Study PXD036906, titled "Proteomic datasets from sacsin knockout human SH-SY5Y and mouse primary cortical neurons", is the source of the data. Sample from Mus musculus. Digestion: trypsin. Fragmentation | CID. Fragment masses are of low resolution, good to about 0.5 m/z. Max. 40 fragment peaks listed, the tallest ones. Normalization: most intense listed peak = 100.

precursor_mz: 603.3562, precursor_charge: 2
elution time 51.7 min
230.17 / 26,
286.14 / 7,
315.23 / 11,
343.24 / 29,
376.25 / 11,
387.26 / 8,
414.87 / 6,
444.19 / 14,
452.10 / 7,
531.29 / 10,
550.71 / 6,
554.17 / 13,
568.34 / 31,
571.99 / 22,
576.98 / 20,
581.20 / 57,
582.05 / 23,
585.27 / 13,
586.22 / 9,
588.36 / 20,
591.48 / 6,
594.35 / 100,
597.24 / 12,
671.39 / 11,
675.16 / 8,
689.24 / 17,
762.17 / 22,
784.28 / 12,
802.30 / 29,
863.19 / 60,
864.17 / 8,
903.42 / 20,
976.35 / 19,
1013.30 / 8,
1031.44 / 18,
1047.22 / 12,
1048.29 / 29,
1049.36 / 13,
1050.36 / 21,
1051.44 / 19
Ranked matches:
1. [+229.1629]-LTSASLTQR (near certain, 99%)
Mods: a TMT 6/10/11-plex tag on the N-terminus | Precursor error: +0.0 ppm | Bond coverage: 7 of 8 | Protein match: Glutamyl-tRNA(Gln) amidotransferase subunit A, mitochondrial (Qrsl1, Q9CZN8)
Peak annotations: y2-NH3 286.14, a1 315.23, b1 343.24, b2 444.19, b3 531.29, prec-H2O^2 594.35, y6 675.16, b5 689.24, y7 762.17, b6-H2O 784.28, b6 802.30, y8 863.19, y8+i 864.17, b7 903.42, b8-H2O 1013.30, b8 1031.44